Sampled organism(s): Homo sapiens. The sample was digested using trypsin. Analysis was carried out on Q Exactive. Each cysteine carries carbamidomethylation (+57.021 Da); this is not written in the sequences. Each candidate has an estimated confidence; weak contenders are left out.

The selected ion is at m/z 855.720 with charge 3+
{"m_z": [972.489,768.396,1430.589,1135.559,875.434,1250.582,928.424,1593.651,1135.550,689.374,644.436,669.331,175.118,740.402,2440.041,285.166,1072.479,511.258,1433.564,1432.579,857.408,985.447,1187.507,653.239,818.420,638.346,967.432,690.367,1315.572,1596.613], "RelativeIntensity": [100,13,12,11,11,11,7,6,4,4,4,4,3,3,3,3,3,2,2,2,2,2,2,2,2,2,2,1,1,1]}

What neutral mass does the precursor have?
2564.138 Da. Working: subtract the proton mass 1.00728 from the m/z, then multiply by 3.

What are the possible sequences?
RGAPEGTVCGSDGADYPGECQLLR [confident, 99%]

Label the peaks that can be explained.
y1: 175.12
b3: 285.17
b5: 511.26
b7: 669.33
y5: 689.37
a8: 740.40
b8: 768.40
y6: 818.42
y7: 875.43
b9: 928.42
b10-H2O: 967.43
y8: 972.49
b10: 985.45
b11: 1072.48
y9: 1135.56
b12: 1187.51
y10: 1250.58
b14: 1315.57
b15: 1430.59
b16: 1593.65

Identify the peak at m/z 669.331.
At m/z 669.331 the ion is b7, which denotes the first 7 residues (RGAPEGT), charge 1+.

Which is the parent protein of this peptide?
Agrin (AGRN, O00468), residues 277 to 300.

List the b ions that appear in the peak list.
b3, b5, b7, b8, b9, b10, b11, b12, b14, b15 and b16.